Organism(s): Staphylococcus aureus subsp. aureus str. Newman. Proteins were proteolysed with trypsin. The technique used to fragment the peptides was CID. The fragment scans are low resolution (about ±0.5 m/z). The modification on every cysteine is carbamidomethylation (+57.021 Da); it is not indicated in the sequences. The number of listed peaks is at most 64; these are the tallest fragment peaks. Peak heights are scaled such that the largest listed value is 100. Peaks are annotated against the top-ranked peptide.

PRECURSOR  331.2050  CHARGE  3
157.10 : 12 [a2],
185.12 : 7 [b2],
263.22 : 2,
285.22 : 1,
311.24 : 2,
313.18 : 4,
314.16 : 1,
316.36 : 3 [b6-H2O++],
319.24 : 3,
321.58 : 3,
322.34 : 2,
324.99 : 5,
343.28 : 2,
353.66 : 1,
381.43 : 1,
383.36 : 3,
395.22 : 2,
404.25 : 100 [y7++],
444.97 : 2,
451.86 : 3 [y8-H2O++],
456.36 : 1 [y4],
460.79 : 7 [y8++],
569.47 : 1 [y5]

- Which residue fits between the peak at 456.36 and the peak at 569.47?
  Gap 113.11: leucine or isoleucine (L/I), residue mass 113.08.

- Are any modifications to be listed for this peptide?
  Yes, it bears a heavy SILAC label on K9.

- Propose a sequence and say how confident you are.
  AITHILTSK[Label:13C(6)15N(2)] (0.99)

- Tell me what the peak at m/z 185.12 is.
  At m/z 185.12: b2, corresponding to the first 2 residues (AI), charge 1+.

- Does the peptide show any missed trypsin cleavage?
  Count: 0.

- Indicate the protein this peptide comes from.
  RNA pseudouridylate synthase (NWMN_1742, A0A0H3K905), residues 195 to 203.